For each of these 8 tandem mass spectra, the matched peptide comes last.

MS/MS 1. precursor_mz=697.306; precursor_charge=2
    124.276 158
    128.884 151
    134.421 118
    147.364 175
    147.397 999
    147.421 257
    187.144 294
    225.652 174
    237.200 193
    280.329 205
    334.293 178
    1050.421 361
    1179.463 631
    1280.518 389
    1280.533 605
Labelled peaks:
y8	1050.421
y9 +E	1179.463
y10 +T	1280.518
a2	187.144
Possible peptides: {"ITEDSC[+57.0215]EHQFK": "90%"}
Share of listed intensity explained: 34%; Precursor neutral mass: 1392.597 Da

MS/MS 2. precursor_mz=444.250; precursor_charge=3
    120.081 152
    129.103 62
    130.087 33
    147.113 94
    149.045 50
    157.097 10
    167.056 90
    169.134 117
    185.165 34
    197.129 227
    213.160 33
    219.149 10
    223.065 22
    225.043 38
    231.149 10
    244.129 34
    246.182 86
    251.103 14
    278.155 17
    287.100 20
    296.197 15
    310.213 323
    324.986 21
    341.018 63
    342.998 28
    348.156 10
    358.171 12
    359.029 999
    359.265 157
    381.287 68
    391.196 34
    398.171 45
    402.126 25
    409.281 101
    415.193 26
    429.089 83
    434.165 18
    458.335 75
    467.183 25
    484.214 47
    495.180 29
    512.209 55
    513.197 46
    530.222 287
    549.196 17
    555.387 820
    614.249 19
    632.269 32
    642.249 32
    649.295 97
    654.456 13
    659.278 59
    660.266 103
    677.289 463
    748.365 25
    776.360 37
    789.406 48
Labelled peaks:
y1 +K	147.113
y2 +V	246.182
y3 +L	359.265
y4 +V	458.335
y5 +P	555.387
y6 +V	654.456
b2 +KD	244.129
b3 +N	358.171
b4 +G	415.193
b5 +D	530.222
b6 +F	677.289
b7 +V	776.360
y1-H2O	129.103
y1-NH3	130.087
b4-NH3	398.171
b5-H2O	512.209
b5-NH3	513.197
b6-H2O	659.278
b6-NH3	660.266
a6	649.295
a7	748.365
internal VP-CO	169.134
internal VL-CO	185.165
internal VP	197.129
internal VL	213.160
internal DNG	287.100
internal VPV	296.197
internal PVL	310.213
internal DNGD	402.126
internal VPVL	409.281
internal NGDF	434.165
Imm-F	120.081
Possible peptides: {"KDNGDFVPVLVK": "99%"}
Share of listed intensity explained: 67%; Protein's organism: Trichoplusia ni; Precursor neutral mass: 1329.728 Da

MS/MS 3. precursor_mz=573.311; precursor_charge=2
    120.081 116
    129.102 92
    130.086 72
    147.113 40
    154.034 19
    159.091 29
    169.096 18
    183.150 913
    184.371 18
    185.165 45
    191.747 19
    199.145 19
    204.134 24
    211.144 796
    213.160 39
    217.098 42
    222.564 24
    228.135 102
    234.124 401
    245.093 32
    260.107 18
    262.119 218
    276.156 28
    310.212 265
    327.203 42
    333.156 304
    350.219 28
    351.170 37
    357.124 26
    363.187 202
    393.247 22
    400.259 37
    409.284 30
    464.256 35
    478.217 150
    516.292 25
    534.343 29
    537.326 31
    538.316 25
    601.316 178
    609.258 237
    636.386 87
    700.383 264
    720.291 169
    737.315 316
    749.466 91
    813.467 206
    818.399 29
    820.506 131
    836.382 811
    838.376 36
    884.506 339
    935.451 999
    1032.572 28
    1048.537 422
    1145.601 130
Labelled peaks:
y1 +K	147.113
y2 +G	204.134
y3 +M[+15.9949]	351.170
y4 +L	464.256
y5 +H	601.316
y6 +V	700.383
y7 +I	813.467
y8 +A	884.506
y9++ +F	516.292
b2 +NF	262.119
b3 +A	333.156
y1-H2O	129.102
y1-NH3	130.086
y4-CH4SO	400.259
y6-CH4SO	636.386
y7-CH4SO	749.466
y8-CH4SO	820.506
b2-NH3	245.093
a2	234.124
internal IVH	350.219
Imm-F	120.081
Possible peptides: {"NFAIVHLM[+15.9949]GK": "99%"}
Share of listed intensity explained: 31%; Protein's organism: Trichoplusia ni; Precursor neutral mass: 1144.607 Da

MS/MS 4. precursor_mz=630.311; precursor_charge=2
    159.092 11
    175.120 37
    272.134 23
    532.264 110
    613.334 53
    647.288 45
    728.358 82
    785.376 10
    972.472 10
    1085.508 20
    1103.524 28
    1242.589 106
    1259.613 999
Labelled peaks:
y1 +R	175.120
y4 +GWN	532.264
y5 +D	647.288
y9	1103.524
b2 +RD	272.134
b5 +LID	613.334
b6 +D	728.358
b7 +G	785.376
b9 +WN	1085.508
precursor	1259.613
Imm-W	159.092
Possible peptides: {"RDLIDDGWNR": "99%"}
Share of listed intensity explained: 92%; Protein's organism: Trichoplusia ni; Precursor neutral mass: 1258.607 Da

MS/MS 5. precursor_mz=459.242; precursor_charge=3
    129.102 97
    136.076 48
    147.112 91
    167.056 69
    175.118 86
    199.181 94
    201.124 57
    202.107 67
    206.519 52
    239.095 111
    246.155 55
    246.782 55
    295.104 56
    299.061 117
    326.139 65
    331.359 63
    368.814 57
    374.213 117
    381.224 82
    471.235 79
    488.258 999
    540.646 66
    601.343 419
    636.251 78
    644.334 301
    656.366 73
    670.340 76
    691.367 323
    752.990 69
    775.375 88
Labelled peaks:
y1 +R	175.118
y2 +A	246.155
y3 +Q	374.213
y4 +N	488.258
y5 +L	601.343
b6	644.334
b7 +M	775.375
Possible peptides: {"KINSSNMLNQAR": "99%"}
Share of listed intensity explained: 52%; Protein's organism: Trichoplusia ni; Precursor neutral mass: 1374.704 Da

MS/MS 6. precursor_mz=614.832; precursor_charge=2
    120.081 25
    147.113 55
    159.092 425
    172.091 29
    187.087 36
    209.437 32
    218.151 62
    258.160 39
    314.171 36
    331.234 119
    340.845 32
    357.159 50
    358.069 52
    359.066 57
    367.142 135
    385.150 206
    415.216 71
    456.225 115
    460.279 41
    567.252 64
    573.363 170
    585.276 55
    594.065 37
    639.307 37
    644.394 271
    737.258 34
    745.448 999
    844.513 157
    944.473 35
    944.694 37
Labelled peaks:
y1 +K	147.113
y2 +A	218.151
y3 +L	331.234
y4 +E	460.279
y5 +L	573.363
y6 +A	644.394
y7 +T	745.448
y8 +V	844.513
b3 +[-17.0265]-QSW	385.150
b5 +VT	585.276
b3-H2O	367.142
b5-H2O	567.252
a3	357.159
internal ALE	314.171
Imm-W	159.092
Possible peptides: {"[-17.0265]-QSWVTALELAK": "99%"}
Share of listed intensity explained: 81%; Precursor neutral mass: 1227.649 Da

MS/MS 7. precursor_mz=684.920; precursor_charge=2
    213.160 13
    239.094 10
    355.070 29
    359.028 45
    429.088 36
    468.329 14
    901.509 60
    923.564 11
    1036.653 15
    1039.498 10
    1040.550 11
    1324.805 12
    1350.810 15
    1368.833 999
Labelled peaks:
y9	901.509
b2 +VL	213.160
b4 +VR	468.329
b9	923.564
b10 +L	1036.653
precursor	1368.833
Possible peptides: {"VLVRPLSSALTGR": "90%"}
Share of listed intensity explained: 87%; Protein's organism: Trichoplusia ni; Precursor neutral mass: 1367.825 Da

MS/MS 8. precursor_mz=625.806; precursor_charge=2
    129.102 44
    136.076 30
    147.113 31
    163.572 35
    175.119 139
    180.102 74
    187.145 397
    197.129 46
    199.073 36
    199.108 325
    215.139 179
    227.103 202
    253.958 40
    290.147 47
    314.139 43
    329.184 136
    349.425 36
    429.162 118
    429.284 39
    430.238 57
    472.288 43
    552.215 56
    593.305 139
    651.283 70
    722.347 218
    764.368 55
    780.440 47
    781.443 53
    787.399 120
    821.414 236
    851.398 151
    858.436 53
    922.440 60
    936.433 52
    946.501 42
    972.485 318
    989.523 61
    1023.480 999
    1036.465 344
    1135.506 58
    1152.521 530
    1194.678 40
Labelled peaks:
y1 +R	175.119
y2 +D	290.147
y4 +M[+15.9949]D	552.215
y5 +V	651.283
y6 +L	764.368
y7 +S	851.398
y8 +A	922.440
y9 +N	1036.465
b2 +TL	215.139
b3 +N	329.184
y7-CH4SO	787.399
y8-CH4SO	858.436
y9-CH4SO	972.485
b2-H2O	197.129
a2	187.145
Possible peptides: {"TLNASLVM[+15.9949]DDR": "99%"}
Share of listed intensity explained: 37%; Protein's organism: Trichoplusia ni; Precursor neutral mass: 1249.597 Da

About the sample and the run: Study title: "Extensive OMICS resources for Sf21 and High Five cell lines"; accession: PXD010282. The study's record names Spodoptera frugiperda and Trichoplusia ni. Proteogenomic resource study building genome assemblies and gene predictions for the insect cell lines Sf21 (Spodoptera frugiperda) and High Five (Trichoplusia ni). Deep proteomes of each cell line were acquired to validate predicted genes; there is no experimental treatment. Proteolytic enzyme: trypsin. Note that fragments of known charge are reported as if singly charged.